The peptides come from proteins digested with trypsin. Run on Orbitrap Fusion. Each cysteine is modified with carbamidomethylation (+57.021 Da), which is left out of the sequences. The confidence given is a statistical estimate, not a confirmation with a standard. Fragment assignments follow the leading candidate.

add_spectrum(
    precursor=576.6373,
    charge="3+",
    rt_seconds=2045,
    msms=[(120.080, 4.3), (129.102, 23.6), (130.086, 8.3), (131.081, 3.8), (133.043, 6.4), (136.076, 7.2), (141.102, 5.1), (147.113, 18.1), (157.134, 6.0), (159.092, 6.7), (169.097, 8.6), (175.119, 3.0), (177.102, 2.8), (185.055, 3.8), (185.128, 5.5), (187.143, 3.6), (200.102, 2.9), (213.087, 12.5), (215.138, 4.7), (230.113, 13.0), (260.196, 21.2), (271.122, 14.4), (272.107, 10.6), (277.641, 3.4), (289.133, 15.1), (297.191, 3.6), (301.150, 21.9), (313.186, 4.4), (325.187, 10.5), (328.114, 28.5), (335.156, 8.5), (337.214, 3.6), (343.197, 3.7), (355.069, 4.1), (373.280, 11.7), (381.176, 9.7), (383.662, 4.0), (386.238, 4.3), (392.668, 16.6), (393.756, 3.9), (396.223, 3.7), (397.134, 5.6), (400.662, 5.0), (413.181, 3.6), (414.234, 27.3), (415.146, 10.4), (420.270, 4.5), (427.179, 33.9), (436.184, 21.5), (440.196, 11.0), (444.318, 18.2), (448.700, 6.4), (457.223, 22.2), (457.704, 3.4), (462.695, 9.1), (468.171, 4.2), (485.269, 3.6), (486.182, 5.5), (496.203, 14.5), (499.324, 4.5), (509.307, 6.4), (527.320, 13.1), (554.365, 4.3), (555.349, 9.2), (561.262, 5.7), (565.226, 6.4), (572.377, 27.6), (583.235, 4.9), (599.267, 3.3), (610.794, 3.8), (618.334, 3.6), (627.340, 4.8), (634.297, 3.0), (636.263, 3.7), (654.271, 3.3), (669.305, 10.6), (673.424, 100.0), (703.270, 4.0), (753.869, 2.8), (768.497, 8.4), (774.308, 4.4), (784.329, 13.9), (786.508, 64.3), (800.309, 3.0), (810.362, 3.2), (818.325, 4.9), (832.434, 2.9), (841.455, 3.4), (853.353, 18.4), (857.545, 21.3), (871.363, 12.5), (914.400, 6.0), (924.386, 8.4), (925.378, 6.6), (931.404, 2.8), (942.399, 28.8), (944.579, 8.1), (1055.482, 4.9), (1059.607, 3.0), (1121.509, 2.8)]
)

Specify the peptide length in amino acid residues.
Number of residues: 16.

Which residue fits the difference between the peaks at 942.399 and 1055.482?
The gap amounts to 113.083; the matching residue is leucine or isoleucine (L/I) at residue mass 113.084.

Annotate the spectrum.
y1-H2O: 129.102
y1-NH3: 130.086
a1: 133.043
internal PA-CO: 141.102
y1: 147.113
internal AL-CO: 157.134
internal PA: 169.097
internal AL: 185.128
y3²⁺: 187.143
internal QA: 200.102
internal PD: 213.087
internal LT: 215.138
internal TQ: 230.113
y2: 260.196
b2-H2O: 271.122
b2-NH3: 272.107
b5²⁺: 277.641
b2: 289.133
internal KPA: 297.191
internal TQA: 301.150
internal QAL: 313.186
internal LTQ-H2O: 325.187
internal PDD: 328.114
b6²⁺: 335.156
y6²⁺: 337.214
internal LTQ: 343.197
y3: 373.280
internal PAPD: 381.176
b7-H2O²⁺: 383.662
b7²⁺: 392.668
y7²⁺: 393.756
internal ALTQ: 414.234
internal PDDS: 415.146
y8-H2O²⁺: 420.270
b8-H2O²⁺: 427.179
b8²⁺: 436.184
b4-NH3: 440.196
y4: 444.318
b4: 457.223
b9-H2O²⁺: 462.695
internal PDDSA: 486.182
internal PAPDD: 496.203
y5-NH3: 555.349
y5: 572.377
internal PAPDDS: 583.235
internal PDDSAL: 599.267
y12-H2O²⁺: 627.340
b6: 669.305
y6: 673.424
y7-H2O: 768.497
b7: 784.329
y7: 786.508
b8-H2O: 853.353
y8: 857.545
b8: 871.363
a9: 914.400
b9-H2O: 924.386
b9-NH3: 925.378
b9: 942.399
y9: 944.579
b10: 1055.482
y10: 1059.607

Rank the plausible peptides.
CKPAPDDSALTQALLK
Certainty: 99%

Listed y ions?
y1, y2, y3, y4, y5, y6, y7, y8, y9 and y10.